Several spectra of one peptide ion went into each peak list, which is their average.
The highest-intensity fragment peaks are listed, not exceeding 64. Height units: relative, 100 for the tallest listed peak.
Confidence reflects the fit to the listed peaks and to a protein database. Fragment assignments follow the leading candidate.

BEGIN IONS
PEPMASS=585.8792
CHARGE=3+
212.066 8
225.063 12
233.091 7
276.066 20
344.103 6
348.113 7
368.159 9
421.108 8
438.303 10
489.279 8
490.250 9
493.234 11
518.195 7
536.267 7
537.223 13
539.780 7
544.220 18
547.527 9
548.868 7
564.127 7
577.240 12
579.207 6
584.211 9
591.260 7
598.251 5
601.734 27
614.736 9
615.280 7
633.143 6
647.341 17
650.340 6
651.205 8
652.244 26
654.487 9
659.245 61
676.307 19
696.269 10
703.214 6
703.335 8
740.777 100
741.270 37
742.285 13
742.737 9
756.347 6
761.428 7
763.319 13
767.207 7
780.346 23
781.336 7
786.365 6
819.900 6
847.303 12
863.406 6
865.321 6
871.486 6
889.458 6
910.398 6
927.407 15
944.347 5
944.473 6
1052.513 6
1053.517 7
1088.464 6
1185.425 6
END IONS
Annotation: b2 276.066, b3-H2O 421.108, y4 537.223, y8^2 544.220, y12^3 547.527, y9^2 601.734, y5 652.244, y10^2 659.245, y11^2 740.777, y11^2 M+1 741.270, y6-NH3 763.319, y6 780.346, y7 927.407, y9-NH3 1185.425
ID: DC[Carbamidomethyl]YDDC[Carbamidomethyl]FKDC[Carbamidomethyl]MAR, very high, 99%
Modifications: carbamidomethylation on C2, carbamidomethylation on C6 and carbamidomethylation on C10
Elemental formula: C69H102N20O26S4
Bonds covered: 9 of 12

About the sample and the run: Source organism: Zea mays. Which fragmentation method? CID.